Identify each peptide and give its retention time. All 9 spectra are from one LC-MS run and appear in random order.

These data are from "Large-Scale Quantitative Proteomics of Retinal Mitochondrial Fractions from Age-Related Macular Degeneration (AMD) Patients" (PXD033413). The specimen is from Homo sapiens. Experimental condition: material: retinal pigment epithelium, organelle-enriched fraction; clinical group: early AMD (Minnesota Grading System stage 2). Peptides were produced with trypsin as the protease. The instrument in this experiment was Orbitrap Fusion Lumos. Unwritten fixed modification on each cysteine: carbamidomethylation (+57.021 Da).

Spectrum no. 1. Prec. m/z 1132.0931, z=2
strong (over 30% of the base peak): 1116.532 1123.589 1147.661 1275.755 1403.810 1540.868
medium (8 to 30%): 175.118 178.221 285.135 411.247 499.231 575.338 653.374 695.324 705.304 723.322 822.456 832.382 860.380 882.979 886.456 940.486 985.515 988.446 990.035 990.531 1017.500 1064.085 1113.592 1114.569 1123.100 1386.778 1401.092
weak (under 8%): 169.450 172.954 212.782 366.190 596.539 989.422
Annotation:
y10: 1147.661
precursor-NH3^2: 1123.589
b9: 1116.532
y13: 1540.868
y11: 1275.755
y12: 1403.810
b7: 860.380
b6: 723.322
b8: 988.446
y3: 411.247
b4: 499.231
y15^2: 882.979
a6: 695.324
y17^2+i: 990.531
a7: 832.382
b6-H2O: 705.304
precursor-H2O^2: 1123.100
y1: 175.118
y17^2: 990.035
b2: 285.135
y12-NH3: 1386.778
y5: 653.374
b3-H2O: 366.190
Top candidate: HFVDSHHQKPVNAIIEHVR, 99%
Eluted at 32.7 min

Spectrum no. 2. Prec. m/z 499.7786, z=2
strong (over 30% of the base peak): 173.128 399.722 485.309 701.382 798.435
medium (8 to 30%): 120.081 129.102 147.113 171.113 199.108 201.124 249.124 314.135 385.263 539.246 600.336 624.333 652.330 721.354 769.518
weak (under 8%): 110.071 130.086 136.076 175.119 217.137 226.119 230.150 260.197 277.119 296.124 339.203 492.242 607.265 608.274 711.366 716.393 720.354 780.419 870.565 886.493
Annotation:
y7^2: 399.722
a2: 173.128
y4: 485.309
y7: 798.435
y6: 701.382
y1-H2O: 129.102
y5: 600.336
int PTD: 314.135
b2: 201.124
b7-H2O: 721.354
y1: 147.113
int PT-CO: 171.113
int PTDPQL: 652.330
int PT: 199.108
int PTDPQ: 539.246
int PQ: 226.119
int PTD-H2O: 296.124
int PQL: 339.203
y2: 260.197
y7-H2O: 780.419
y1-NH3: 130.086
Top candidate: SLPTDPQLK, 99%
Eluted at 39.7 min

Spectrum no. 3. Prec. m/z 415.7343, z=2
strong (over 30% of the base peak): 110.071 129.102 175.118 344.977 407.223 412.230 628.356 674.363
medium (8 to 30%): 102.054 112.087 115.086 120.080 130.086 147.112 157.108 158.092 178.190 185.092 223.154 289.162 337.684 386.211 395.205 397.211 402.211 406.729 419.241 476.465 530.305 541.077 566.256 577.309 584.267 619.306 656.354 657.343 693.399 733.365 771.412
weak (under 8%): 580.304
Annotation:
y6: 674.363
y1: 175.118
precursor-NH3^2: 407.223
b4: 412.230
a6: 628.356
b6: 656.354
y1-H2O: 157.108
y1-NH3: 158.092
y5: 577.309
y6^2: 337.684
precursor-H2O^2: 406.729
y6-NH3: 657.343
immonium R-NH3: 112.087
y3-NH3: 402.211
b4-NH3: 395.205
y5^2: 289.162
y3: 419.241
immonium F: 120.080
int PS: 185.092
Top candidate: RPSAPFR, 95%
Eluted at 24.4 min

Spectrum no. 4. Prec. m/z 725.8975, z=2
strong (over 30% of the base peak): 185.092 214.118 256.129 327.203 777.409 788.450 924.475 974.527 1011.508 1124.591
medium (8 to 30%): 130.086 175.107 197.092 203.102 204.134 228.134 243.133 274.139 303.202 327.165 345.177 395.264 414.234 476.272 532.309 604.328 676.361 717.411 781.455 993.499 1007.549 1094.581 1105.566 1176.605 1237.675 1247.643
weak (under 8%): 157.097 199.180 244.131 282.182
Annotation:
b2: 214.118
y10: 1011.508
b3: 327.203
y11: 1124.591
y9: 924.475
y8: 777.409
y7: 676.361
y2: 204.134
y12: 1237.675
y1-NH3: 130.086
b2-NH3: 197.092
y3: 303.202
y10-H2O: 993.499
int NL: 228.134
y5: 532.309
y4-NH3: 414.234
int VG: 157.097
Top candidate: VNLLSFTGSTQVGK, 99%
Further peaks fit a co-eluting peptide: TTAAMWALQTVEK (2+, m/z 725.37): b2 203.102, b3 274.139, b4 345.177, y4 476.272, y5 604.328, y6 717.411, y7 788.450, y8 974.527, y9 1105.566, y10 1176.605, y11 1247.643
Eluted at 91.6 min

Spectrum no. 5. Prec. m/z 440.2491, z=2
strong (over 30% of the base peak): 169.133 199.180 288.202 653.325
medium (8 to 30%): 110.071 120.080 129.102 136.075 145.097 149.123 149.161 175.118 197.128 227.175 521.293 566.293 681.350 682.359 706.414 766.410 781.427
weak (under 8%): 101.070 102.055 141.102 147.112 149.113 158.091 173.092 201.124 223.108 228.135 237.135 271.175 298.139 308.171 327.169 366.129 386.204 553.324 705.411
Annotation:
y5: 653.325
a2: 199.180
y2: 288.202
y1: 175.118
y6: 766.410
b2: 227.175
immonium Y: 136.075
y4: 566.293
y2-NH3: 271.175
y3-NH3: 386.204
int IS: 201.124
y1-NH3: 158.091
y5^2: 327.169
int SYD: 366.129
Top candidate: LISYDLR, 99%
Eluted at 52.6 min

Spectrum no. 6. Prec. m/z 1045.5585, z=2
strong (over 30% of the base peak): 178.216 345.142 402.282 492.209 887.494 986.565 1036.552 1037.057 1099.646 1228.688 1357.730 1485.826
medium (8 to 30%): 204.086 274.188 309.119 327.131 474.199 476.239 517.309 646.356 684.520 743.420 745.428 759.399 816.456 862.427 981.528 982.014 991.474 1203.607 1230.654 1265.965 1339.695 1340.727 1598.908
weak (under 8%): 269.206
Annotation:
y12: 1357.730
y3: 402.282
y13: 1485.826
y8: 887.494
y11: 1228.688
precursor-H2O^2+i: 1037.057
y9: 986.565
precursor-H2O^2: 1036.552
y10: 1099.646
b3: 345.142
b4: 492.209
y14: 1598.908
b3-H2O: 327.131
y7: 816.456
b4-H2O: 474.199
b8: 991.474
y5: 646.356
y13^2: 743.420
b7: 862.427
y4: 517.309
Top candidate: ESQFLKEELVAAVEDVRK, 99%
Eluted at 95.3 min

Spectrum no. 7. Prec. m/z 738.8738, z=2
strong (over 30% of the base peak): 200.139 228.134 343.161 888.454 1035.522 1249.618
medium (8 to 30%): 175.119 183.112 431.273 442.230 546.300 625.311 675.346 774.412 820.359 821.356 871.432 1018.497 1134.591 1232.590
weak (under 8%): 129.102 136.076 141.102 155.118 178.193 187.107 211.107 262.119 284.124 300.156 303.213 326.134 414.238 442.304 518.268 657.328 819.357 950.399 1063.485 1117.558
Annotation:
a2: 200.139
y8: 1035.522
y10: 1249.618
b3: 343.161
y7: 888.454
b2: 228.134
y9: 1134.591
y5: 675.346
y3: 431.273
y6: 774.412
y1: 175.119
y10-NH3: 1232.590
y8-NH3: 1018.497
y7-NH3: 871.432
y4: 546.300
b4: 442.230
y10^2: 625.311
a4: 414.238
y9-NH3: 1117.558
y8^2: 518.268
int FN: 262.119
b3-NH3: 326.134
y2: 303.213
b2-NH3: 211.107
y5-H2O: 657.328
Top candidate: NIDVFNVEDQKR, 99%
Eluted at 54.4 min

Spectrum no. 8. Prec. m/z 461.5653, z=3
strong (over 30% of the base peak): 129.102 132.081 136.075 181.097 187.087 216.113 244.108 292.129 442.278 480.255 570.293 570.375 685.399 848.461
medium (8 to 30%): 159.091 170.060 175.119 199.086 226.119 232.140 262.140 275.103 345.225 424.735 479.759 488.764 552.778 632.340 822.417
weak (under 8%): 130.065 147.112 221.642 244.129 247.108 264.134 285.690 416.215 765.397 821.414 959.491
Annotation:
y4: 442.278
immonium Y: 136.075
a2: 216.113
y7: 848.461
y5: 570.375
b2: 244.108
int YQ: 292.129
y8-NH3^2: 480.255
y6: 685.399
y9^2: 570.293
y8-H2O^2: 479.759
y7^2: 424.735
y8^2: 488.764
immonium W: 159.091
y1: 175.119
y3: 345.225
y2: 232.140
y5^2: 285.690
int YQ-CO: 264.134
y8-NH3: 959.491
y4^2: 221.642
int DK: 244.129
Top candidate: GWYQYDKPLGR, 99%
Eluted at 48.2 min

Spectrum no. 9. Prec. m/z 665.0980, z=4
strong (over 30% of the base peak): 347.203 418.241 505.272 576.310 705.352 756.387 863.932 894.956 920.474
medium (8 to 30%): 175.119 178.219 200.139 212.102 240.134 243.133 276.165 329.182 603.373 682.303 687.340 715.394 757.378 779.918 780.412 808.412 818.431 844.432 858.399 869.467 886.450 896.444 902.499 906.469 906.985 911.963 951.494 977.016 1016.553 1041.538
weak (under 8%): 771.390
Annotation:
y7: 705.352
y6: 576.310
y16^2: 894.956
y5: 505.272
b16^2: 920.474
b15^2: 863.932
y3: 347.203
y4: 418.241
b7: 756.387
y8: 818.431
y15^2: 844.432
b17^2: 977.016
b2: 200.139
y13^2: 715.394
y17^2: 951.494
b3: 329.182
b18^2: 1041.538
y16-NH3^2: 886.450
y7-H2O: 687.340
b8: 869.467
y1: 175.119
y14^2: 779.918
y2: 276.165
int LE: 243.133
b16-NH3^2: 911.963
Top candidate: AKEPTTQITEEVRDQLLEASAATR, 99%
Eluted at 94.3 min